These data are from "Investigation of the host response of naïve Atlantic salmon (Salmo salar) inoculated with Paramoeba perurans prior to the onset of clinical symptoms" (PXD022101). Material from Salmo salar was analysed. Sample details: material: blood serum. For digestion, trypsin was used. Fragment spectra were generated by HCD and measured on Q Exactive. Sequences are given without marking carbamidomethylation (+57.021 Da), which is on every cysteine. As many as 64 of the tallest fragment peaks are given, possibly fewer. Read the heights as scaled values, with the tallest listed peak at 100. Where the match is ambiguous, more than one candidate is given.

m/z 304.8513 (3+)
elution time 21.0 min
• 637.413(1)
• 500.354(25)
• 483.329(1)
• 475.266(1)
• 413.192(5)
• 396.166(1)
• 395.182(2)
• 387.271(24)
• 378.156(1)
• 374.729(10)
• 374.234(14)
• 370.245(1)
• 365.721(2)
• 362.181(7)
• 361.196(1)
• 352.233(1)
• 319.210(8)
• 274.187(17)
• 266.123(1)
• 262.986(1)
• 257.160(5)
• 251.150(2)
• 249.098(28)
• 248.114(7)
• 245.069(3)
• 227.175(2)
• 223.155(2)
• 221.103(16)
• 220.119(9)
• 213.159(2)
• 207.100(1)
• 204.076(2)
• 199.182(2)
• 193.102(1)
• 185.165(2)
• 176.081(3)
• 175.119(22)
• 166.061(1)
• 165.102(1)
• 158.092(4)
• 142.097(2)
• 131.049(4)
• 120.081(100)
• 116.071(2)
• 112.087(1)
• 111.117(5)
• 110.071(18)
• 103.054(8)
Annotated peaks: imm. F at 120.081, y4 at 500.354, y3 at 387.271, y1 at 175.119, imm. H at 110.071, y2 at 274.187, y6-NH3++ at 374.729, y5++ at 319.210, b3 at 413.192, y2-NH3 at 257.160, y1-NH3 at 158.092, internal-LL at 227.175, internal-HL at 251.150, internal-LV-CO at 185.165, internal-HL-CO at 223.155, internal-LV at 213.159, b3-H2O at 395.182, y3-NH3 at 370.245, y5 at 637.413, imm. R-NH3 at 112.087, b3++ at 207.100, internal-QH at 266.123, y4-NH3 at 483.329, b3-NH3 at 396.166
Sequences that fit:
1) FQHLLVR	confident
Calculated monoisotopic mass: 911.5341 Da
Mass error: -2.2 ppm
Explained intensity: 67%
Backbone bonds with an ion: 5 of 6
Protein: Uncharacterized protein (LOC106570873, A0ABM3CXL7)
Protein's organism: Salmo salar
Order not fixed by the main ion series: F1-Q2